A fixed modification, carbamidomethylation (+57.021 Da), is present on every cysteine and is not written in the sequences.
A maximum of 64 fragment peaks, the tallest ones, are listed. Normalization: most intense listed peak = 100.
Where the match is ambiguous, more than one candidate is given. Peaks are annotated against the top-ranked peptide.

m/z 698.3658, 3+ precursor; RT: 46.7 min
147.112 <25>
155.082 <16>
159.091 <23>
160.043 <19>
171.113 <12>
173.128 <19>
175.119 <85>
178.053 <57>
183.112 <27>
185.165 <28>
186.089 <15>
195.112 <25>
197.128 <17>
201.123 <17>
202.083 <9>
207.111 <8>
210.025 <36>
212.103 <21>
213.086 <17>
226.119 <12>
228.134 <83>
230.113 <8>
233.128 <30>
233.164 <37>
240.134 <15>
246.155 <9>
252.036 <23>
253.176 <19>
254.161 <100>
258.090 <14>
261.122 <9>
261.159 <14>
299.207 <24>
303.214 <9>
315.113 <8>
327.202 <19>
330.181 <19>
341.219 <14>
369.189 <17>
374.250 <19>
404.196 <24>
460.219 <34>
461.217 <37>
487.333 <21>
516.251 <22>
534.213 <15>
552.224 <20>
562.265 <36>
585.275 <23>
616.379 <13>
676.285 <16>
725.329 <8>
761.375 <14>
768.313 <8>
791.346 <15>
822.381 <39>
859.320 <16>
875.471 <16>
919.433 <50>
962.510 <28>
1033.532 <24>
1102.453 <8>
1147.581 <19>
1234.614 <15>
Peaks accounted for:
y1 175.119
y2 303.214
y3 374.250
y4 487.333
y5 616.379
y7 875.471
y8 962.510
y9 1033.532
y10 1147.581
y11 1234.614
b3 228.134
b4 327.202
a4 299.207
Candidates: {"GGLVLFSANSNASCVELAKR": "99%"}
Elemental formula: C89H149N27O29S
Calculated monoisotopic mass: 2092.0735 Da
Precursor mass error: +1.0 ppm
Share of listed intensity explained: 25%
Bond coverage: 12 of 19
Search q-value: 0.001
Precursor neutral mass: 2092.076 Da
Order taken from the database: G1-L3, L5-N9, C14-V15

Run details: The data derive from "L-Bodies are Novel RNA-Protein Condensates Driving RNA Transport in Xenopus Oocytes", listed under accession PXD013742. Sample source (organism): Xenopus laevis. The study isolates L-bodies, RNA-protein condensates involved in RNA localization in Xenopus oocytes, and characterizes their proteome. Cross-linked stage II oocyte lysate was separated by size-exclusion chromatography, and void-volume fraction pools were immunoprecipitated with antibodies against an hnRNP protein or Staufen, or with control IgG, for LC-MS/MS. Conditions of this sample: material: oocyte lysate, cross-linked, size-exclusion void-volume fractions; time: stage II oocyte. The peptides come from proteins digested with trypsin. Spectra were acquired on Q Exactive.